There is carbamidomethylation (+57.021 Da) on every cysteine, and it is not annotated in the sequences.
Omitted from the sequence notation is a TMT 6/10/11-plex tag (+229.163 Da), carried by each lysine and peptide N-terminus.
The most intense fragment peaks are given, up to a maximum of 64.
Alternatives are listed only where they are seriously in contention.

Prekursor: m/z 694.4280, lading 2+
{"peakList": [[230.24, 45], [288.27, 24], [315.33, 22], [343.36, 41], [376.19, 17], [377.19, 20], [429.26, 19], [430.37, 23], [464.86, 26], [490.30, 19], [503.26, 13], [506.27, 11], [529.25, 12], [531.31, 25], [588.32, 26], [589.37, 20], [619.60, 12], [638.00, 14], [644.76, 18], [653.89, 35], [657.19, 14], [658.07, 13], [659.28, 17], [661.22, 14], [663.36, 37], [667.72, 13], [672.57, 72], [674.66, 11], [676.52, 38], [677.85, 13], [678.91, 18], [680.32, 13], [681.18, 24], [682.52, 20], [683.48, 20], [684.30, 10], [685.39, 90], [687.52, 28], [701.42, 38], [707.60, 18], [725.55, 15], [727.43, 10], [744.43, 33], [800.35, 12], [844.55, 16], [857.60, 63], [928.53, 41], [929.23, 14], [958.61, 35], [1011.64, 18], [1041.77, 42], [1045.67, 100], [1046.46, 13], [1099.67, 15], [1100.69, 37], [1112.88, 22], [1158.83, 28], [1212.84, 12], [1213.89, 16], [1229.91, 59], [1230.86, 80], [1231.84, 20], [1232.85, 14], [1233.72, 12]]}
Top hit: LSTGVGLALATR
Probability correct: 99%
Lower-ranked matches: none found
Mods: only the fixed ones; Formula: C58[13C]4H111N16[15N]O18; Theoretical neutral mass: 1386.8398 Da; Precursor error: +1.2 ppm; Intensity explained: 40%; Cleavages seen: 10 of 11; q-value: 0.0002; Precursor neutral mass: 1386.841 Da
Interpreted peaks:
ion	m/z
y7	701.42
y8	800.35
y9	857.60
y10	958.61
y11	1045.67
b1	343.36
b2	430.37
b4	588.32
b5	687.52
b6	744.43
b8	928.53
b9	1041.77
b10	1112.88
b11	1213.89
a1	315.33
a3	503.26
y5 or b3	531.31
parent-H2O²⁺	685.39

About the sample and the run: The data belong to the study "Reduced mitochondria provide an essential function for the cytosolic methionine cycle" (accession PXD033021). Organism(s): Paratrimastix pyriformis. Experimental condition: material: cells; tmt channels: differential centrifugation subcellular fractions (LOPIT). The protease used was trypsin. How were the spectra acquired? On Orbitrap Fusion, using CID. MS2 resolution: low (0.5 m/z tolerance).